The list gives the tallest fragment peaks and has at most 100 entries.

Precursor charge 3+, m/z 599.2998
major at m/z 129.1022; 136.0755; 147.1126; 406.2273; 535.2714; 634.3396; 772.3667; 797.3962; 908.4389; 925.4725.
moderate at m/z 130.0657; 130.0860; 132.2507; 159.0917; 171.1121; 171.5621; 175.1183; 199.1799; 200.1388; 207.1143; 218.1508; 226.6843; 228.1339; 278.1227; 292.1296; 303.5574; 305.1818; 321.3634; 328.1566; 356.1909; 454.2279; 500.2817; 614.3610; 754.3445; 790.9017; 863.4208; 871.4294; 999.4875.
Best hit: AKAEEWGVQYVETSAK (99%)
Modified residues: none
Elemental formula: C80H122N20O27
Calculated mass: 1794.8788 Da
Bond coverage: 10 of 15
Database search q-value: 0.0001
Protein: small monomeric GTPase (RALB, F6PWS3)
Position in protein: 359-374
Order not shown by the fragments: A1-K2, A3-G7
Annotation: 129.10 = y1-18; 130.09 = y1-17; 136.08 = Imm-Y; 147.11 = y1; 159.09 = Imm-W; 200.14 = b2; 218.15 = y2; 228.13 = int VQ; 292.13 = int QY; 305.18 = y3; 406.23 = y4; 454.23 = y8-18(2+); 535.27 = y5; 634.34 = y6; 754.34 = b7-18; 772.37 = b7; 797.40 = y7; 871.43 = b8; 908.44 = y8-17; 999.49 = b9

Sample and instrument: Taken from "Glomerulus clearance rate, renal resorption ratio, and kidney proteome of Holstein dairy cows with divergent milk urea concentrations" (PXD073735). Taxon: Bos taurus. Sample conditions: strain: German Holstein; material: kidney cortex and medulla; medium: total mixed ration, 15% crude protein. The peptides come from proteins digested with trypsin. Which instrument? Q Exactive HF.